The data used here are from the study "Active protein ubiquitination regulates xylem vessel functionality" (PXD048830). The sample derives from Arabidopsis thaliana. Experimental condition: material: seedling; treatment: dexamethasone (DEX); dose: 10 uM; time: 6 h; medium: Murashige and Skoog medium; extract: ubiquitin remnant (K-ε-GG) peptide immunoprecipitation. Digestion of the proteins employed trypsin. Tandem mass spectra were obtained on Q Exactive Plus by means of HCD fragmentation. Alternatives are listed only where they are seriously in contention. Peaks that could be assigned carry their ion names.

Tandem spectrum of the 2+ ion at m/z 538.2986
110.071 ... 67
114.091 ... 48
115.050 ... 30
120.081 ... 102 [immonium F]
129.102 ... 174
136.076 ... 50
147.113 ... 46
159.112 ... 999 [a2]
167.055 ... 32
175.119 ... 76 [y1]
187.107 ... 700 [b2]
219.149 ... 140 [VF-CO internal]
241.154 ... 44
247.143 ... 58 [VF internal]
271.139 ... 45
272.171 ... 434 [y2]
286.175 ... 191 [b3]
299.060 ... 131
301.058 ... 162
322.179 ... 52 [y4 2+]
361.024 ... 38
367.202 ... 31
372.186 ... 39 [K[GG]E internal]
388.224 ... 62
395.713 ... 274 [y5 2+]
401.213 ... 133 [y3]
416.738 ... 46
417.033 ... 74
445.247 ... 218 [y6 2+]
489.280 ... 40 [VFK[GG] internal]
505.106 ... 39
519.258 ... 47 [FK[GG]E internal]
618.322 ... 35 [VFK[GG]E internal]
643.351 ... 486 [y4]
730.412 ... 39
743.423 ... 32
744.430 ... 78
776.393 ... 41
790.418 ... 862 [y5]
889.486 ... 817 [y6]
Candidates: {"SVVFK[GG]EPR": 0.99}
Mods: a diglycine remnant of ubiquitin on K5; Cleavages seen: 6 of 7; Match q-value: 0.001; Measured neutral mass: 1074.583 Da